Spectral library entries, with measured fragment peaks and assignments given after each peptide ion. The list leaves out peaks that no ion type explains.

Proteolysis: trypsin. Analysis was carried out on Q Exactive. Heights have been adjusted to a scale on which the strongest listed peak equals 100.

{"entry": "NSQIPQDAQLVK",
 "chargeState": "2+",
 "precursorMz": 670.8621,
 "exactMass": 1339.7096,
 "mz": [129.102,147.113,174.087,202.082,312.129,313.113,315.130,330.141,341.145,412.183,428.214,443.229,449.753,540.241,558.362,653.326,673.390,898.499],
 "h": [47,10,8,18,34,19,11,100,31,21,8,8,7,28,15,30,9,80],
 "annotation": ["y1-H2O","y1","a2","b2","b3-H2O","b3-NH3","internal-QDA","b3","internal-PQD","internal-PQDA","internal-DAQL","b4","y8^2","internal-PQDAQ","y5","internal-PQDAQL","y6","y8"]}
Est. probability: 0.99